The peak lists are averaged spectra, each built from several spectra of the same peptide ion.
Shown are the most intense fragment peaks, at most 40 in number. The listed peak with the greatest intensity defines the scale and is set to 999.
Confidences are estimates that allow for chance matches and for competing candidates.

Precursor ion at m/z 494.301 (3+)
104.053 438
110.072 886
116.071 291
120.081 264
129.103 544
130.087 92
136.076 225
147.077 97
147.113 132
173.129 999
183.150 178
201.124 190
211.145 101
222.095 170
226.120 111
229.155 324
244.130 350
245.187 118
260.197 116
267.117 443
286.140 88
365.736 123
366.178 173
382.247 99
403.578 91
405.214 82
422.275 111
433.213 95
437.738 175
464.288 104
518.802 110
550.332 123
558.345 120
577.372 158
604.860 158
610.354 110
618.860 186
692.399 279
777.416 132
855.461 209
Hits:
#1 SLKKGPFIDLHLL (prob. 90%)
Chemical formula: C71H117N17O17 | Calculated mass: 1479.8813 Da | Matched intensity: 36% | Backbone bonds with an ion: 4 of 12
Labelled peaks: [(245.19, "y2"), (382.25, "y3"), (610.35, "y5"), (201.12, "b2"), (550.33, "b10^2"), (618.86, "b11^2"), (173.13, "a2"), (366.18, "DLH internal"), (110.07, "imm(H)"), (120.08, "imm(F)")]

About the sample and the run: Species: Escherichia coli. Precursors were fragmented using HCD.